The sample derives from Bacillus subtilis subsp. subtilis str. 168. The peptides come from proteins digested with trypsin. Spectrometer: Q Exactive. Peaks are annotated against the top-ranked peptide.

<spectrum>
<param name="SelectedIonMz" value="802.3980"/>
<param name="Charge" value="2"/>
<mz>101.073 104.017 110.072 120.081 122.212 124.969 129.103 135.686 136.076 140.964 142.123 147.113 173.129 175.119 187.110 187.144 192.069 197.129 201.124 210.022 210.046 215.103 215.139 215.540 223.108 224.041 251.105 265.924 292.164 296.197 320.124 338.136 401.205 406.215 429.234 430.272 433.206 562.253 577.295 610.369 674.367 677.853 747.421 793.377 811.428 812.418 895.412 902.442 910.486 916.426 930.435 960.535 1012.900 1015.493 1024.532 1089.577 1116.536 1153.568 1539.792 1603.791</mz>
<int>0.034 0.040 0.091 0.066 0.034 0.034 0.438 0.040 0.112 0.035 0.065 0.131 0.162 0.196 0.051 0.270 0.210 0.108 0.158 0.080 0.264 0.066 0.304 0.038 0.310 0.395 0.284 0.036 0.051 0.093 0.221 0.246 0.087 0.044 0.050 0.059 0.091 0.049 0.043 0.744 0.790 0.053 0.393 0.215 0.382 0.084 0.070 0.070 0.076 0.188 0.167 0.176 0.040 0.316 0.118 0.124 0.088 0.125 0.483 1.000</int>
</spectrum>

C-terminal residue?
R, that is, arginine.

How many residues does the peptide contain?
It contains 14 residues.

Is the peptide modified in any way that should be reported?
Yes, specifically oxidation on M10.

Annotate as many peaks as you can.
y1 175.119, y4 430.272, y6 674.367, y7 811.428, y7++ 406.215, y8 910.486, y9 1024.532, y10 1153.568, y10++ 577.295, b2 251.105, b3 338.136, b7 793.377, b8 930.435, y6-CH4SO 610.369, y9-CH4SO 960.535, y10-CH4SO 1089.577, b3-H2O 320.124, b4-H2O 433.206, b5-H2O 562.253, a2 223.108, a8 902.442, p 1603.791, imm. H 110.072, imm. Y 136.076

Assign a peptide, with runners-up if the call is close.
SYSLENVHPM(+15.99)AALR (near certain)

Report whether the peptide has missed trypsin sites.
Zero missed sites.

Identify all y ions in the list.
y1, y4, y6, y7, y8, y9 and y10.